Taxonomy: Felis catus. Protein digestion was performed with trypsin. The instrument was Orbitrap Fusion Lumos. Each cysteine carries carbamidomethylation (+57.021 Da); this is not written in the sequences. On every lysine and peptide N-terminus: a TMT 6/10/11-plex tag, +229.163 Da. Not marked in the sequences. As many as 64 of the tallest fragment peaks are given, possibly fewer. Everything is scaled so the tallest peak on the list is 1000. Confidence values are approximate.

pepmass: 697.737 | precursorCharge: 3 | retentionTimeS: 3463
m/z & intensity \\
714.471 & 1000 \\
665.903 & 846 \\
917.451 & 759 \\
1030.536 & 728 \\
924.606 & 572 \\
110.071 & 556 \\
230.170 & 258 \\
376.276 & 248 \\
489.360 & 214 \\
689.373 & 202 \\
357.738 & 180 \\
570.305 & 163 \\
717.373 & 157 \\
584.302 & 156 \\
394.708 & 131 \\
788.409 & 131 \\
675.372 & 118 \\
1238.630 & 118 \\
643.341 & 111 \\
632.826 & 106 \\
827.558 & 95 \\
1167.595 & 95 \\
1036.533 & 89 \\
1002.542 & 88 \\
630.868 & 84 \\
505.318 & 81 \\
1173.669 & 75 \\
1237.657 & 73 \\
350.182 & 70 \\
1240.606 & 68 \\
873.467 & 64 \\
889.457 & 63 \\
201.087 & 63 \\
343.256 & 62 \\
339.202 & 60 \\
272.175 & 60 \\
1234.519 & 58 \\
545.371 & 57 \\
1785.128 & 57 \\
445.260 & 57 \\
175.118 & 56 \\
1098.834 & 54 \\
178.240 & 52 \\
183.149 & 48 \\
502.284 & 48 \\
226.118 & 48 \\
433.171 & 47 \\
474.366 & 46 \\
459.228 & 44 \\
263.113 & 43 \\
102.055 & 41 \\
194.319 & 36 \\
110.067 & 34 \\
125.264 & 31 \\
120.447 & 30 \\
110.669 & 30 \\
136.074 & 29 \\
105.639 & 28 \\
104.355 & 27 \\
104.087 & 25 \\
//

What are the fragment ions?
{"y1 +K": 376.276, "y2 +L": 489.360, "y4 +PQ": 714.471, "y4(2+)": 357.738, "y5 +L": 827.558, "y6 +P": 924.606, "b2 +SQ": 445.260, "b3 +G": 502.284, "b5 +SQ": 717.373, "b6 +A": 788.409, "b7 +E": 917.451, "b8 +L": 1030.536, "b9 +H": 1167.595, "b9(2+)": 584.302, "b10(2+) +P": 632.826, "b11(2+) +L": 689.373, "a7": 889.457, "a8": 1002.542, "internal AE": 201.087, "internal PQ": 226.118, "internal LPQ": 339.202, "imm E": 102.055, "imm H": 110.071, "tag ion": 230.170}

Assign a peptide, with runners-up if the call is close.
* SQGSQAELHPLPQLK (prob. 99%)

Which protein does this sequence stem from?
Serine/threonine-protein phosphatase 2A 56 kDa regulatory subunit (PPP2R5A, A0ABI7W6Y6), residues 47 to 61.